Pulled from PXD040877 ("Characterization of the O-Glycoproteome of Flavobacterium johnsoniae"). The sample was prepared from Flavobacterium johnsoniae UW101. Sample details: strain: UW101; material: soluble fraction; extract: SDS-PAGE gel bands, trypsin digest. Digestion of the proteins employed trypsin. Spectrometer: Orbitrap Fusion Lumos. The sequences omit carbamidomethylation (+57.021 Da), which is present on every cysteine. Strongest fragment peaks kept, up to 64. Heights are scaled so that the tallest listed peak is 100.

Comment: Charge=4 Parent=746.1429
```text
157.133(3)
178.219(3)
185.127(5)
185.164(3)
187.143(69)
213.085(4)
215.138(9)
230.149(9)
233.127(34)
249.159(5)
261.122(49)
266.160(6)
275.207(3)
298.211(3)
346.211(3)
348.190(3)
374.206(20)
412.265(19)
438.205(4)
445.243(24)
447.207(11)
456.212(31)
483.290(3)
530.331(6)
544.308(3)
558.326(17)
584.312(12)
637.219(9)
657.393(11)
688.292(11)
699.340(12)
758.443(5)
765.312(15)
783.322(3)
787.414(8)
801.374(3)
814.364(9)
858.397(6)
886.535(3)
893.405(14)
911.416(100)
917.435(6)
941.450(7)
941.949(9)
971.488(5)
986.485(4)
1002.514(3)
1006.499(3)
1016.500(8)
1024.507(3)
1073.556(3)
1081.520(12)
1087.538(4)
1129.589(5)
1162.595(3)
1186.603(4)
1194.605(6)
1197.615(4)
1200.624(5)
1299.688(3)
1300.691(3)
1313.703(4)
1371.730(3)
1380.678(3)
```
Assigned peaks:
m/z 157.133: IA-CO internal
m/z 185.127: IA internal
m/z 187.143: a(2)
m/z 213.085: PD internal
m/z 215.138: b(2)
m/z 230.149: TK internal
m/z 233.127: PY-CO internal
m/z 261.122: PY internal
m/z 266.160: HK internal
m/z 275.207: y(2)
m/z 298.211: IAL internal
m/z 348.190: YIA internal
m/z 374.206: LPY internal
m/z 412.265: y(3)
m/z 438.205: GDHK internal
m/z 445.243: PYIA internal
m/z 447.207: y(8)-H2O^2+
m/z 456.212: y(8)^2+
m/z 558.326: PYIAL internal
m/z 584.312: y(5)
m/z 637.219: PDDGDH internal
m/z 657.393: PYIALV internal
m/z 699.340: y(6)
m/z 814.364: y(7)
m/z 893.405: y(8)-H2O
m/z 911.416: y(8)
m/z 941.450: y(18)^2+
m/z 941.949: y(18)^2+ 13C
m/z 1006.499: y(9)-H2O
m/z 1024.507: y(9)
m/z 1081.520: y(10)
m/z 1194.605: y(11)
m/z 1197.615: y(23)^2+
m/z 1380.678: y(13)
First choice: TLPYIALVTKPGVTM[+15.9949]ADLGIPDDGDHKK
Confidence in the match: fairly high, 90%
Molecular formula: C133H217N33O42S | Precursor mass error: -5.2 ppm | Matched intensity: 79% | Cleavages seen: 13 of 27 | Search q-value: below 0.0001 | Protein: Uncharacterized protein (Fjoh_3206, A5FEZ9) | Protein positions: 68-95 | Organism: Flavobacterium johnsoniae | Measured neutral mass: 2980.542 Da